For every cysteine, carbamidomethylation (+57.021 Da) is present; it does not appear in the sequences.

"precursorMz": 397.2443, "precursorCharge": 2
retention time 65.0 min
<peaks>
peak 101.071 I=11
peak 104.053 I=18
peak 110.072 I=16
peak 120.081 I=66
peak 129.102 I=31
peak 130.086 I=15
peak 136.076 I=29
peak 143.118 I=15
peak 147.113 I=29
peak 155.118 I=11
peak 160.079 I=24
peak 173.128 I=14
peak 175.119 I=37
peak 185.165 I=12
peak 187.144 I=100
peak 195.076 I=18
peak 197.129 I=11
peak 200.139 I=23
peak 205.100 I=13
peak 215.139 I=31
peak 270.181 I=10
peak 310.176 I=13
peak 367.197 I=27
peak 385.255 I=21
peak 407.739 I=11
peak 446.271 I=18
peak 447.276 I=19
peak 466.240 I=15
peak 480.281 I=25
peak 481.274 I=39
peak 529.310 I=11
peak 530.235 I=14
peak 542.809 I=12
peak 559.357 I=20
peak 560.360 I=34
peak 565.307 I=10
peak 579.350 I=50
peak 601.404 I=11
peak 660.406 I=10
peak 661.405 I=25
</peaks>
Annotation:
y1	147.11
y2	310.18
y3	367.20
y4	480.28
y5	579.35
b2	215.14
y1-18	129.10
y1-17	130.09
b2-18	197.13
a2	187.14
VIG internal	270.18
immonium Y	136.08
Assignment: TLVIGYK
Assignment confidence: 99%
Molecular formula: C38H64N8O10
Monoisotopic mass: 792.4745 Da
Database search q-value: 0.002
Protein: Solute carrier family 12 member 1 (Slc12a1, P55014)
Residues: 772-778
Measured neutral mass: 792.474 Da
Residues the ladder does not order: T1-L2

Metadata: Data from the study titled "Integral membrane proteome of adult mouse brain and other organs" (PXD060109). The sample under study is from Mus musculus. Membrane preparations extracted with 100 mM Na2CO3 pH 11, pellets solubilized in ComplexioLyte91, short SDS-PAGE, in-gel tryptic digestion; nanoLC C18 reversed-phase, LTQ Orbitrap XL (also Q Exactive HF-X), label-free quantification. The sample: genotype: wild type; material: kidney; extract: integral membrane fraction (carbonate-extracted); time: adult. Peptides were produced with trypsin as the protease.